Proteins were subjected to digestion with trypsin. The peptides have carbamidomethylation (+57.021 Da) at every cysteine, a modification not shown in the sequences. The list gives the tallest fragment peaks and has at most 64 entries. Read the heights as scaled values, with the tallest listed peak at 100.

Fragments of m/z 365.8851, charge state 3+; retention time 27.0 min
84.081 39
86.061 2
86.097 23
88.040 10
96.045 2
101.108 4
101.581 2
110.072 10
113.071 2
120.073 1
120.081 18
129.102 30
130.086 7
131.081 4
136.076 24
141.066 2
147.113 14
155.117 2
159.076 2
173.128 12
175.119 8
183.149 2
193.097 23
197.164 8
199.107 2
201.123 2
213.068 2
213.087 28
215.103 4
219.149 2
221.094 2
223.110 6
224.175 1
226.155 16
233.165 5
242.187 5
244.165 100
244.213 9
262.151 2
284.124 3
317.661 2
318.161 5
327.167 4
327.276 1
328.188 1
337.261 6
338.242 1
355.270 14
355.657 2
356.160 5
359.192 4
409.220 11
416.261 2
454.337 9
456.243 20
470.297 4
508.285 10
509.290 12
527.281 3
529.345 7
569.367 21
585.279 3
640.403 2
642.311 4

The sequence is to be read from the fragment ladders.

The precursor has m/z 365.8851 and charge 3+, which gives a neutral mass of 1094.633 Da.

Reading the y ions from the C-terminus, with water plus a proton (19.018) as the start:
y1 147.113: +128.095 = K
y2 244.165: +97.052 = P
y3 359.192: +115.027 = D
y4 456.243: +97.051 = P
y5 527.281: +71.038 = A
y6 642.311: +115.030 = D
The gap from the last y ion to the whole peptide (MH+) is 453.33, which corresponds to an unassigned stretch

b ions, from the N-terminus, starting at a proton (1.007):
b2 242.187: +241.180 = a gap that could be K + L/I
b3 355.270: +113.083 = L/I
b4 454.337: +99.067 = V
b5 569.367: +115.030 = D
b6 640.403: +71.036 = A

Reading, N- to C-terminus: [gap 241.180]LVDAPDPK (unresolved stretches are given as masses). Each L may be isoleucine.

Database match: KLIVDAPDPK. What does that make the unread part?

- KL: calculated 241.179, observed 241.180
The whole peptide comes to 1094.634 Da, against 1094.633 measured.

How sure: 99%
Ions assigned: imm K-NH3 84.081, imm L/I 86.097, imm D 88.040, a1 101.108, y1-H2O 129.102, y1-NH3 130.086, y1 147.113, int. PD 213.087, int. VD 215.103, b2-H2O 224.175, y2-H2O 226.155, b2 242.187, y2 244.165, int. DAP 284.124, a3 327.276, int. IVD 328.188, b3-H2O 337.261, b3-NH3 338.242, b3 355.270, y3 359.192, b4 454.337, y4 456.243, y5 527.281, b5 569.367, b6 640.403, y6 642.311